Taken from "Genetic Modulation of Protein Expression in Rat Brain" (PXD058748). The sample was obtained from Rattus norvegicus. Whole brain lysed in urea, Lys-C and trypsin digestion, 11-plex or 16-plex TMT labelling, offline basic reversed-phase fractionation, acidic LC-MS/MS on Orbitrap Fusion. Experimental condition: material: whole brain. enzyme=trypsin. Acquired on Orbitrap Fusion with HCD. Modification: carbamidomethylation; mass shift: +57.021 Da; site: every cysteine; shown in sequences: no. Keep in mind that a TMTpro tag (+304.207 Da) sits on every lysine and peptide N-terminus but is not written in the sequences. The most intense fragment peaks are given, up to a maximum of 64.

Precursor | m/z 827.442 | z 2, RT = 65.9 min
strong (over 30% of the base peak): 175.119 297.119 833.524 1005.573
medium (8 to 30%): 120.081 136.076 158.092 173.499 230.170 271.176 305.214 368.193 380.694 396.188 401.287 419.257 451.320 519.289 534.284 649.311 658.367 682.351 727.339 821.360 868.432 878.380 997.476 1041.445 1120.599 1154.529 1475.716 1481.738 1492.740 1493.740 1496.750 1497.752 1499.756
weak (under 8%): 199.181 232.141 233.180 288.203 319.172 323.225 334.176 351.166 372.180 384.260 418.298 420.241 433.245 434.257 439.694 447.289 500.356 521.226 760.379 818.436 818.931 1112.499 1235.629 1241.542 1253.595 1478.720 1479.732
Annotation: 175.12: y(1) +R, 288.20: y(2) +I, 401.29: y(3) +L, 500.36: y(4) +V, 833.52: y(7) +GYL, 1005.57: y(9) +GD, 1120.60: y(10) +D, 1235.63: y(11) +D, 419.26: b(1) +N, 534.28: b(2) +D, 649.31: b(3) +D, 821.36: b(5) +GD, 878.38: b(6) +G, 1041.45: b(7) +Y, 1154.53: b(8) +L, 1253.60: b(9) +V, 158.09: y(1)-NH3, 271.18: y(2)-NH3, 384.26: y(3)-NH3, 818.44: p-H2O++, 818.93: p-NH3++, 334.18: int(GYL), 433.25: int(GYLV), 136.08: Imm-Y, 305.21: tag ion
Candidates:
1. NDDGDGYLVLIR - 99%
Modifications: only the fixed ones
Monoisotopic mass: 1652.8694 Da
Share of listed intensity explained: 51%
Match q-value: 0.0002
Protein match: protein-tyrosine-phosphatase (Ptpn3, A0ABK0L0K4)
Species: Rattus norvegicus
Observed mass: 1652.869 Da